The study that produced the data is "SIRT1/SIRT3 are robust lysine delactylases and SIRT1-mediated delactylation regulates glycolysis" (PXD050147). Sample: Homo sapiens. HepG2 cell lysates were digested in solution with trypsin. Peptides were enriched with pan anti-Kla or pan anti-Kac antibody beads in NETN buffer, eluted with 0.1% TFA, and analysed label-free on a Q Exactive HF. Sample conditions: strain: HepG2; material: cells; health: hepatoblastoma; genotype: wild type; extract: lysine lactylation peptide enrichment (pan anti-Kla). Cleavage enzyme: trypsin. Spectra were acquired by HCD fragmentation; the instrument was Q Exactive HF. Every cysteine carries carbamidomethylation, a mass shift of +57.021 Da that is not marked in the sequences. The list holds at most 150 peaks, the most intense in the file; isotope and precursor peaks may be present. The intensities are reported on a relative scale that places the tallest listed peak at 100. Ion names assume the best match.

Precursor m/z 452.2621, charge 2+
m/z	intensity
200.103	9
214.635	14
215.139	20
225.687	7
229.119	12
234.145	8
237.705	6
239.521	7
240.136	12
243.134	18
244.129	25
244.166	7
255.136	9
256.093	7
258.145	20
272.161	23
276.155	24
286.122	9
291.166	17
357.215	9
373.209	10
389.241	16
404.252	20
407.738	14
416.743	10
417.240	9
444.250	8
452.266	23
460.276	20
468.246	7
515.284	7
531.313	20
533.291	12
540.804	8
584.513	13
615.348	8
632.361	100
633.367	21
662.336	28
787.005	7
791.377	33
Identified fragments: 276.155 y2 | 389.241 y3 | 460.276 y4 | 531.313 y5 | 632.361 y6 | 416.743 y7++ | 272.161 b2 | 373.209 b3 | 444.250 b4 | 515.284 b5 | 258.145 b5++ | 407.738 y7-H2O++ | 255.136 b2-NH3 | 244.166 a2 | 215.139 internal-LE-CO | 243.134 internal-LE | 244.129 internal-TAA | 357.215 internal-TAAL | 633.367 y6 isotope
Rank 1: AK[+72.0211]TAALEK
Reliability: fair
Measured neutral mass: 902.510 Da